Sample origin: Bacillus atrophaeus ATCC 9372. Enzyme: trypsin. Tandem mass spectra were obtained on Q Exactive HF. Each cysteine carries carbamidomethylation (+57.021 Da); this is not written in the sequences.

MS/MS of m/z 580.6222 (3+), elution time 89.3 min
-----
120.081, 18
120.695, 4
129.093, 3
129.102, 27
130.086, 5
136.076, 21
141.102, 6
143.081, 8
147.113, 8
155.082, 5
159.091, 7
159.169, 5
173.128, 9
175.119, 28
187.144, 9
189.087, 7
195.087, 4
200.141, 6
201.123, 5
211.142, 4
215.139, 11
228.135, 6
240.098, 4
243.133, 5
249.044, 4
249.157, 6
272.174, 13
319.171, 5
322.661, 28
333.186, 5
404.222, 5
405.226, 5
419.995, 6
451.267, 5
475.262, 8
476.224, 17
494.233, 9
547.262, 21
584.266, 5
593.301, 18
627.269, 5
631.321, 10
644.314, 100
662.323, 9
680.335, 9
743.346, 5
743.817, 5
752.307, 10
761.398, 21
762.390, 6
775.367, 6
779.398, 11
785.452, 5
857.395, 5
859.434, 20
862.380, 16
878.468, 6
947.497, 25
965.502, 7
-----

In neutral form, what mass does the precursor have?
Result 1738.845 Da; calc: (m/z − 1.00728) × 3.

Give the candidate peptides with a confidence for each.
ENIHVSVVSMPAWDR (99%)

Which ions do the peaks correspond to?
mz,ion
175.119,y1
476.224,y3
547.262,y4
644.314,y5
322.661,y5++
862.380,y7
494.233,b4
593.301,b5
680.335,b6
779.398,b7
878.468,b8
965.502,b9
662.323,b6-H2O
761.398,b7-H2O
947.497,b9-H2O
228.135,int NI
159.091,imm. W

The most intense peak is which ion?
The identity of the m/z 644.314 peak is y5: the last 5 residues (PAWDR), charge 1+.

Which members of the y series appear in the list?
y1, y3, y4, y5 and y7.

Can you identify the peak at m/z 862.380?
m/z: 862.380 | Ion: y7 | Description: the last 7 residues (SMPAWDR), charge 1+

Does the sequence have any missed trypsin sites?
Missed cleavages: none.